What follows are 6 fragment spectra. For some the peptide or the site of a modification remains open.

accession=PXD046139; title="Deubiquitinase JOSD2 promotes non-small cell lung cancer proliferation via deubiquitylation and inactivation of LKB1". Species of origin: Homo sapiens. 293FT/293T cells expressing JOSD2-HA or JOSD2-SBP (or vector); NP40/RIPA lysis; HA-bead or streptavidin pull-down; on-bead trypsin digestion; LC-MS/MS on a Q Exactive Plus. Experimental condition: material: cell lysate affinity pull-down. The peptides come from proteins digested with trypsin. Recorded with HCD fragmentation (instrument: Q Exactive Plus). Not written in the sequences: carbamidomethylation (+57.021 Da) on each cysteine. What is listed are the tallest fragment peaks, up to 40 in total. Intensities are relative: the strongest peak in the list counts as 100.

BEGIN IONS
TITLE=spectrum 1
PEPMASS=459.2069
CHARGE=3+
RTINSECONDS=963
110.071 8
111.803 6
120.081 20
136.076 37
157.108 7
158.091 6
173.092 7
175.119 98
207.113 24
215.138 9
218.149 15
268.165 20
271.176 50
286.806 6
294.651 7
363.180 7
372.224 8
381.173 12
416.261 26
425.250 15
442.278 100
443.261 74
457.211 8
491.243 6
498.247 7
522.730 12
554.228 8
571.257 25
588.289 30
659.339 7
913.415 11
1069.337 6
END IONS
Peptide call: YAPMGMHPMGQR
Conf.: very strong
Backbone bonds with an ion: 7 of 11 | Termini: one end was not made by the enzyme
Ion assignments:
mz,ion
110.07,Imm-H
136.08,Imm-Y
157.11,y1-H2O
158.09,y1-NH3
175.12,y1
207.11,a2
294.65,y5 2+
363.18,y6 2+
381.17,y10 3+
457.21,y8 2+
491.24,y4
522.73,y9 2+
571.26,y10 2+
588.29,y5
913.42,y8

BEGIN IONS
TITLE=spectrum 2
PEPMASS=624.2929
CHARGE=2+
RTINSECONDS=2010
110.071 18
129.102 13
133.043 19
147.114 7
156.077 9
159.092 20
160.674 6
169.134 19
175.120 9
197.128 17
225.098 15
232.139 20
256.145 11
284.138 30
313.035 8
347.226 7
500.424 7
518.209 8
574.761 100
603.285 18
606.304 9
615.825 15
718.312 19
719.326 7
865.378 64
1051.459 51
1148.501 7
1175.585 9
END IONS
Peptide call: VPWFDQQN(deam)GR
Conf.: strong
Backbone bonds with an ion: 7 of 9
Ion assignments:
mz,ion
159.09,Imm-W
169.13,a2
175.12,y1
197.13,b2
232.14,y2
256.15,int(PW-CO)
284.14,int(PW)
574.76,y9 2+
603.29,y5
718.31,y6
865.38,y7
1051.46,y8
1148.50,y9

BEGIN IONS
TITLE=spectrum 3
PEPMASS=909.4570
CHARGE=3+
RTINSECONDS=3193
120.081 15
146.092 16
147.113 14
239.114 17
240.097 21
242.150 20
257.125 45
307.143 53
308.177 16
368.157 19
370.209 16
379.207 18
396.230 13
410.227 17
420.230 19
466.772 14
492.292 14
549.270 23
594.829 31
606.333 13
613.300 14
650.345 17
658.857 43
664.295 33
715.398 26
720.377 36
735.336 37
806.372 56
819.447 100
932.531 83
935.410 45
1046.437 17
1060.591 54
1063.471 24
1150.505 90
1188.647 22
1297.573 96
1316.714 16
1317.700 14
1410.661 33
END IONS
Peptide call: AVHALNNVLQQQLFSQEAADEICK
Conf.: very strong
Backbone bonds with an ion: 20 of 23 | Termini: one end was not made by the enzyme
Ion assignments:
mz,ion
120.08,Imm-F
147.11,y1
242.15,int(LQ)
257.13,int(QQ)
307.14,y2
370.21,int(LQQ)
379.21,b4
410.23,b8 2+
420.23,y3
466.77,b9 2+
492.29,b5
549.27,y4
594.83,b11 2+
606.33,b6
650.35,b12-NH3 2+
658.86,b12 2+
664.30,y5
715.40,b13 2+
720.38,b7
735.34,y6
806.37,y7
819.45,b8
932.53,b9
935.41,y8
1046.44,y9-NH3
1060.59,b10
1063.47,y9
1150.51,y10
1188.65,b11
1297.57,y11
1316.71,b12
1410.66,y12

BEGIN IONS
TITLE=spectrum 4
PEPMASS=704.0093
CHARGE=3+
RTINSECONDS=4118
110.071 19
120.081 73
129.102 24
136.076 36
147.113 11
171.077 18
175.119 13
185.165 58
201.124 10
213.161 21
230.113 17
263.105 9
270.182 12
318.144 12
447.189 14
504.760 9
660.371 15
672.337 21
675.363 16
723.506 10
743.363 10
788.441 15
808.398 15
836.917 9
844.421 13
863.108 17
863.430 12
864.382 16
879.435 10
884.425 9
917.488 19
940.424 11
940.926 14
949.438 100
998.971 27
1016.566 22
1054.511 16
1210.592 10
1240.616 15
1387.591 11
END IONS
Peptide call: IVGLDQVTGMTETAFGSAYK and a sodium ion in place of a proton (+21.982 Da), position not fixed by the fragments
Conf.: weak
Ion assignments:
mz,ion
120.08,Imm-F
129.10,y1-H2O
136.08,Imm-Y
147.11,y1
185.17,a2
201.12,int(VT)
213.16,b2
270.18,b3
672.34,y6
844.42,y8
864.38,y16 2+
940.42,y18-H2O 2+
940.93,y18-NH3 2+
949.44,y18 2+
998.97,y19 2+

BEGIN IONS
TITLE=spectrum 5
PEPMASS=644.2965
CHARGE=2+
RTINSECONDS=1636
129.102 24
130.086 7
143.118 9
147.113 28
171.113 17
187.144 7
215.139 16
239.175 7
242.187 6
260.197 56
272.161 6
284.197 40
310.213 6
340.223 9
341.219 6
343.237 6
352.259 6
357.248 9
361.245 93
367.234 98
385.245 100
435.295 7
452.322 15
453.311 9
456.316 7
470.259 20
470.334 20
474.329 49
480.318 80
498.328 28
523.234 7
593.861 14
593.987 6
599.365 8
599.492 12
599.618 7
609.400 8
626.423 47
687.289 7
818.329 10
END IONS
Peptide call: LECHFMPPEK
Conf.: moderate
Ion assignments:
mz,ion
129.10,y1-H2O
130.09,y1-NH3
147.11,y1
215.14,a2
470.26,y4
523.23,y8 2+
687.29,b5
818.33,b6

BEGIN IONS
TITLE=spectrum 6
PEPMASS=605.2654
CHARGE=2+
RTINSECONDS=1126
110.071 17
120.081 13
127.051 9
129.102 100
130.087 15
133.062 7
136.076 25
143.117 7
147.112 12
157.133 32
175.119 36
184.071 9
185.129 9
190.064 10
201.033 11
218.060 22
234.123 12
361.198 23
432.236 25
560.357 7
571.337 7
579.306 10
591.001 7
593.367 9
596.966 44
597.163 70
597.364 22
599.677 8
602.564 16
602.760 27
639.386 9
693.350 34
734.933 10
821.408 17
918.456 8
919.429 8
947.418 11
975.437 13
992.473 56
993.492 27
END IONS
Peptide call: GCGNQNFAWR
Conf.: very strong
Backbone bonds with an ion: 7 of 9 | Termini: one end was not made by the enzyme
Ion assignments:
mz,ion
120.08,Imm-F
175.12,y1
190.06,a2
218.06,b2
361.20,y2
432.24,y3
579.31,y4
693.35,y5
821.41,y6
975.44,y8-NH3
992.47,y8